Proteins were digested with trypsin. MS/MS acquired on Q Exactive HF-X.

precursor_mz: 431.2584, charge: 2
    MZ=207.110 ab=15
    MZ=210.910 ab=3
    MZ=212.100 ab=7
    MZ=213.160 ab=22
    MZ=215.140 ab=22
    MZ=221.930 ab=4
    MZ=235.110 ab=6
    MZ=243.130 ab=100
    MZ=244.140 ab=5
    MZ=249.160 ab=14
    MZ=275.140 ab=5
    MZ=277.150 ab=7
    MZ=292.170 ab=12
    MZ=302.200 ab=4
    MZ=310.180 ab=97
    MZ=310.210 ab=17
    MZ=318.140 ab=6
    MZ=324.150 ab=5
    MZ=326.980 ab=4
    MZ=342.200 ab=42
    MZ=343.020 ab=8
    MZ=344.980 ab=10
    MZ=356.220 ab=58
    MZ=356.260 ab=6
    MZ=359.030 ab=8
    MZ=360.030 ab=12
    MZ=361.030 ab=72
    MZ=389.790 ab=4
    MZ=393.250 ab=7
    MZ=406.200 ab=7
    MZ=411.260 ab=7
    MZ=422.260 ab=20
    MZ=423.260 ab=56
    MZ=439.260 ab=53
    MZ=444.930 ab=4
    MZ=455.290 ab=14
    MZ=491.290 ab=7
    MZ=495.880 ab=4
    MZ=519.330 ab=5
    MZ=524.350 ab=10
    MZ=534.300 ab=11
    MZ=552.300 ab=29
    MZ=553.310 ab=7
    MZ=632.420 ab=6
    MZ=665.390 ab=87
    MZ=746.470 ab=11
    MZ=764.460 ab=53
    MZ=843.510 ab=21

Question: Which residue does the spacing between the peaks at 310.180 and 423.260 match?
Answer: The gap comes to 113.080. The residue that fits is leucine or isoleucine (L/I), residue mass 113.084.

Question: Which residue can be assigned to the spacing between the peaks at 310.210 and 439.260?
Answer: The difference is 129.050, which corresponds to glutamate (E), residue mass 129.043.

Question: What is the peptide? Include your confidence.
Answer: PVIELYK - 98%

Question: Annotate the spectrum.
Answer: 213.160 [internal VI], 310.180 [y2], 310.210 [b3], 356.220 [internal IEL], 406.200 [internal ELY], 411.260 [a4], 422.260 [parent-18^2], 423.260 [y3], 439.260 [b4], 455.290 [internal VIEL], 534.300 [y4-18], 552.300 [y4], 665.390 [y5], 764.460 [y6]

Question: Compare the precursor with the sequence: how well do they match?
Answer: Using the theoretical m/z of 431.2577, one obtains an error of +1.7 ppm.

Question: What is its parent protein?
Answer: Adenylate kinase 4, mitochondrial (Ak4, Q9WUS0), residues 180 to 186.

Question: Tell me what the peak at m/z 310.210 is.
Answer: The annotation at m/z 310.210 is b3, which stands for the first 3 residues (PVI), charge 1+.

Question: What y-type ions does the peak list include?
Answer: y2, y3, y4, y5 and y6.